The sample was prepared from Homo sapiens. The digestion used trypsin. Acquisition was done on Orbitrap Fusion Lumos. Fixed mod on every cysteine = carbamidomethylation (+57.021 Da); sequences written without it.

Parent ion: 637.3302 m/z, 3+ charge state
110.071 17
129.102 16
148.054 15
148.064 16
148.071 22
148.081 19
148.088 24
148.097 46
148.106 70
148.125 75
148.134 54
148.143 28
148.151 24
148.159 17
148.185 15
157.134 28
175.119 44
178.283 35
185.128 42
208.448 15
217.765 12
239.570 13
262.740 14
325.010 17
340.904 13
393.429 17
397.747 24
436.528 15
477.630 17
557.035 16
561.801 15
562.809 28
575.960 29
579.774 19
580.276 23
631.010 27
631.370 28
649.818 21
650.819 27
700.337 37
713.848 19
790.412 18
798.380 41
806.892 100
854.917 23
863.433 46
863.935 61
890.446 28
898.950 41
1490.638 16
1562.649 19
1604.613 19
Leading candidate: IALGGVCDQSDIRGHRR (confidence 90%)
Modified residues: only the fixed ones
Formula: C77H132N30O25S
Mass error: -0.7 ppm
Share of listed intensity explained: 40%
Bond coverage: 7 of 16
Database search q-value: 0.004
Protein's organism: Homo sapiens
Measured neutral mass: 1908.969 Da
Labelled peaks:
  175.119 y1
  397.747 y6(2+)
  562.809 y9(2+)
  700.337 y11(2+)
  806.892 y14(2+)
  863.433 y15(2+)
  575.960 y15(3+)
  898.950 y16(2+)
  185.128 b2
  798.380 y14-NH3(2+)
  854.917 y15-NH3(2+)
  890.446 y16-NH3(2+)
  157.134 a2
  110.071 imm(H)
  863.935 y15(2+) isotope